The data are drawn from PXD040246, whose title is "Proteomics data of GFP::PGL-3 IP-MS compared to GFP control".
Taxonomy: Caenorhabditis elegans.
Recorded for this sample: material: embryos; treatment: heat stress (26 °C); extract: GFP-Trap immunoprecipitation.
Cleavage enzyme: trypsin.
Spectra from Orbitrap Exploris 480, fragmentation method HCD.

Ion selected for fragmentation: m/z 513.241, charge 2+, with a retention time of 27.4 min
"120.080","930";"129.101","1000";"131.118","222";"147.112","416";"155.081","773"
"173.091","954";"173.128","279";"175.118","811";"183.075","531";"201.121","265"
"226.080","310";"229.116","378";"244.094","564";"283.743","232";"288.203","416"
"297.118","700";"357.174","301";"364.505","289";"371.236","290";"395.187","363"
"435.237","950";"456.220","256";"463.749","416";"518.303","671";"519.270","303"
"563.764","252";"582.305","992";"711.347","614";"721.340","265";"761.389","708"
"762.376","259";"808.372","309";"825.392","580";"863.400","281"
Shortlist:
1) EANEFM(+15.99)LR	almost certain
Mods: oxidation on M6; Intensity explained: 59%; Cleavages seen: 6 of 7
Annotation: y4 = 582.31, a2 = 173.09, y3 = 435.24, Imm-F = 120.08, y1 = 175.12, y6-CH4SO = 761.39, b3-H2O = 297.12, y4-CH4SO = 518.30, y5 = 711.35, y6 = 825.39, internal-NE = 244.09, b2-H2O = 183.08, y2 = 288.20, internal-NE-H2O = 226.08, y3-CH4SO = 371.24